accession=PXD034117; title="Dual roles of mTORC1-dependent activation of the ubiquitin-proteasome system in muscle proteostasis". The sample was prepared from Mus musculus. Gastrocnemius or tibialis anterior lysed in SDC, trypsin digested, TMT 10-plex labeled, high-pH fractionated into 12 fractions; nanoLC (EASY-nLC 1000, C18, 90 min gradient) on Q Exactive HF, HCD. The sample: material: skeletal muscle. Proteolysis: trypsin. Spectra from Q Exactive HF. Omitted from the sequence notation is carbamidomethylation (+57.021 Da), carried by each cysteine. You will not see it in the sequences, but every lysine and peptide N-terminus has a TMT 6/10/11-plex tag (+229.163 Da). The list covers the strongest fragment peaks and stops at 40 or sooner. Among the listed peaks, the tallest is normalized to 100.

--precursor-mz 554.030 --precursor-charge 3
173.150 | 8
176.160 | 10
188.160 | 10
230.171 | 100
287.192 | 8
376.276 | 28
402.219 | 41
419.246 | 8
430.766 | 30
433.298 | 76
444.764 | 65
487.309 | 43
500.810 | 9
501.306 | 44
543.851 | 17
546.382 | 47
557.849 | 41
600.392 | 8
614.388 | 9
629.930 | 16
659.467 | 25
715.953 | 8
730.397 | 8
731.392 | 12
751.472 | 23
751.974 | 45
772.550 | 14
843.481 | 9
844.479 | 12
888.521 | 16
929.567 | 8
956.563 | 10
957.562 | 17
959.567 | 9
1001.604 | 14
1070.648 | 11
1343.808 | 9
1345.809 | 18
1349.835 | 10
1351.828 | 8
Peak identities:
* 230.171 = whole tag
* 287.192 = b1
* 376.276 = y1
* 402.219 = b2
* 433.298 = y2
* 444.764 = b4(2+)
* 487.309 = internal-KE
* 501.306 = b5(2+)
* 546.382 = y3
* 557.849 = b6(2+)
* 600.392 = internal-KEL
* 614.388 = b7(2+)
* 629.930 = y7(2+)
* 659.467 = y4
* 772.550 = y5
* 888.521 = b4
* 1001.604 = b5
Best candidate: GDKELLIGK [99%]
PTMs: only the fixed ones
Matched intensity: 66%
Order not fixed by the main ion series: K3-E4